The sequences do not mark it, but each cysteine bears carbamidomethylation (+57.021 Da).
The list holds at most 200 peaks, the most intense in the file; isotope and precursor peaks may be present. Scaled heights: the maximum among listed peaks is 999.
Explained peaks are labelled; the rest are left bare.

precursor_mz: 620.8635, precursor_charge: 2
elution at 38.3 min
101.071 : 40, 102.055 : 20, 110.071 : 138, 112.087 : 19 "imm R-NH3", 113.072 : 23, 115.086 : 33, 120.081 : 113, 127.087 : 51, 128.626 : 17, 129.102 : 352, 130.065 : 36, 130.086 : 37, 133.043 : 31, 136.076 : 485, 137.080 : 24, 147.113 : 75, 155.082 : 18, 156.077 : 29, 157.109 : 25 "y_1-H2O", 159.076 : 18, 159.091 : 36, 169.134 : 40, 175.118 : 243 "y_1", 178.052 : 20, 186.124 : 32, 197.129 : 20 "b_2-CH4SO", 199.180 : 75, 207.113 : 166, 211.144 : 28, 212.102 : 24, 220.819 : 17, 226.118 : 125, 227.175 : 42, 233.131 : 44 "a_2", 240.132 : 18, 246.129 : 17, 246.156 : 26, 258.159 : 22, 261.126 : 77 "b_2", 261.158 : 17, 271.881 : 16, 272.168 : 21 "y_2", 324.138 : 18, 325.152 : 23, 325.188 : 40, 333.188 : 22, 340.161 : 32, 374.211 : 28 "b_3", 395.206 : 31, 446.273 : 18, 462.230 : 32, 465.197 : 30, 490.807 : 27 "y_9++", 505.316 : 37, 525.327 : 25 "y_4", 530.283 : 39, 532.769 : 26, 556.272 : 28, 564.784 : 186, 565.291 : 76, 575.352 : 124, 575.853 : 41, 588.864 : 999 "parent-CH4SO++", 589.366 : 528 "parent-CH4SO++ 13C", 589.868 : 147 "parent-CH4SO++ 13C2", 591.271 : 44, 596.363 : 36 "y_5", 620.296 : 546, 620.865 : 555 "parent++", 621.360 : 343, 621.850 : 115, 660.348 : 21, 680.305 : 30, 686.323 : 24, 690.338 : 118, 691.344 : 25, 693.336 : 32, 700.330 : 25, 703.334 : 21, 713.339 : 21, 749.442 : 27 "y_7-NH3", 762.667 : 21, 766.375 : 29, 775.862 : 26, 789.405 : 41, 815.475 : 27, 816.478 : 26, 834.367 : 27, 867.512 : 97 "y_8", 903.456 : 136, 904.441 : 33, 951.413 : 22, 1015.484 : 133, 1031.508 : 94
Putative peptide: M[+15.9949]LLTAVAPRPR
Conf.: very likely
PTMs: oxidation on M1
Monoisotopic mass: 1239.7122 Da
Precursor error: +0.2 ppm
Explained intensity: 37%
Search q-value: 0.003
Protein: Sterol carrier protein 2 (SCP2, A0ABI7ZBT2)
Protein positions: 1-11
Taxon: Felis catus
Neutral mass: 1239.712 Da
Residues the ladder does not order: M1-L2, T4-V6, P8-R9

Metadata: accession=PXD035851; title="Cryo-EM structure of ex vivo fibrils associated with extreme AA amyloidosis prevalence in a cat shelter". The origin of the sample is Felis catus. Sample details: strain: domestic short hair; material: kidney; health: AA amyloidosis with renal failure; setting: animal shelter. Protein cleavage by trypsin. Acquisition details: instrument Q Exactive, fragmentation HCD.